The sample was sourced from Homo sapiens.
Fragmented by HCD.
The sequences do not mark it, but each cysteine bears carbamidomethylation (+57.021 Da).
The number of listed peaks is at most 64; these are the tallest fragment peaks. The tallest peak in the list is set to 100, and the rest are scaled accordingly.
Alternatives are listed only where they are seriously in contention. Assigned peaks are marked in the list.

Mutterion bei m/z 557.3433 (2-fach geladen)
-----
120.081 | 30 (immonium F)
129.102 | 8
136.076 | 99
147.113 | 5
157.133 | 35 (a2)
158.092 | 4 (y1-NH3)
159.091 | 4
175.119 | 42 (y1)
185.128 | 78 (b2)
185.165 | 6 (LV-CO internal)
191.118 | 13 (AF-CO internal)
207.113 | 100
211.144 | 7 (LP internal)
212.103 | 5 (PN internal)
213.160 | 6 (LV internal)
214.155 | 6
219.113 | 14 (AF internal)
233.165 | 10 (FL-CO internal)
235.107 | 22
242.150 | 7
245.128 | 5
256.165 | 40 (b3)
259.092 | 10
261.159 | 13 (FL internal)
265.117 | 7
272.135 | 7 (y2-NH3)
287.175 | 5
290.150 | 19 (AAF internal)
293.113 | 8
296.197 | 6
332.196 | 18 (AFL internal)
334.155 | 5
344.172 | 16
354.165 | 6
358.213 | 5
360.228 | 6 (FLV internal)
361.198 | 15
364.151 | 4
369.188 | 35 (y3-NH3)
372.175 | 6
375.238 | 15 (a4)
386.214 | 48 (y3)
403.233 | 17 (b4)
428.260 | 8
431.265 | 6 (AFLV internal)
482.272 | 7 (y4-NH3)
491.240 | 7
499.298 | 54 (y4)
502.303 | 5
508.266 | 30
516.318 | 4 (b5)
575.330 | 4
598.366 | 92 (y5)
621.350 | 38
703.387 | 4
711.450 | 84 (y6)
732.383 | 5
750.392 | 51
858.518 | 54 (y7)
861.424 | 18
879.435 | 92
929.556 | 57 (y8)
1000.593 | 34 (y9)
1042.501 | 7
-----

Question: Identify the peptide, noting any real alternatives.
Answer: IAAFLVLPNR, probability 99%

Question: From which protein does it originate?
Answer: Extended synaptotagmin-1 (ESYT1, Q9BSJ8), residues 298 to 307.

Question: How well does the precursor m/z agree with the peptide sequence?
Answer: Theory gives m/z 557.3426; the error is then +1.3 ppm.

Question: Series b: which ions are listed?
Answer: b2, b3, b4 and b5.

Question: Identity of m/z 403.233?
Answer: m/z 403.233 is labelled b4, which refers to the first 4 residues (IAAF), charge 1+.